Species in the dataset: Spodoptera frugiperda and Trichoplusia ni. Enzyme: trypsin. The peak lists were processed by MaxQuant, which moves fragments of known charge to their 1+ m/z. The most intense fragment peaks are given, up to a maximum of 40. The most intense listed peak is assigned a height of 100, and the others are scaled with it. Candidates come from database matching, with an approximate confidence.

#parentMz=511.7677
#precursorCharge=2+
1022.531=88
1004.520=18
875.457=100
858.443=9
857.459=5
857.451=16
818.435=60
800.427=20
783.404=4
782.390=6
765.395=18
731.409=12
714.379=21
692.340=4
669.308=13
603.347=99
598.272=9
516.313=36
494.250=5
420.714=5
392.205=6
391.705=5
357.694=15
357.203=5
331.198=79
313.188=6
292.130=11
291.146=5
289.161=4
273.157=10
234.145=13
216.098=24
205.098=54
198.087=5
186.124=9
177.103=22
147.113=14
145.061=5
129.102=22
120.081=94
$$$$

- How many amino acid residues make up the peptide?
  10 residues.

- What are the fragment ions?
  120.081,F immonium
129.102,y1-H2O
145.061,GS internal
147.113,y1
177.103,a2
186.124,GK internal
198.087,SQ-H2O internal
205.098,b2
216.098,SQ internal
234.145,y2
273.157,SGK internal
292.130,b3
313.188,y3-H2O
331.198,y3
357.203,y7-H2O++
357.694,y7-NH3++
516.313,y5
603.347,y6
692.340,b7
714.379,y7-NH3
731.409,y7
800.427,y8-H2O
818.435,y8
857.451,y9-H2O
858.443,y9-NH3
875.457,y9
1022.531,precursor

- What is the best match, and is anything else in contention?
  FGSQSGKPSK [near certain]

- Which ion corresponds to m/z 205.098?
  Ion: b2. m/z: 205.098. Corresponds to the first 2 residues (FG), charge 1+.

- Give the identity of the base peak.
  m/z: 875.457 | Ion: y9 | Description: the last 9 residues (GSQSGKPSK), charge 1+

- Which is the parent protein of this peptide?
  Peptidyl-prolyl cis-trans isomerase (LOC113500627, A0A7E5WAQ5, Trichoplusia ni), residues 145 to 154.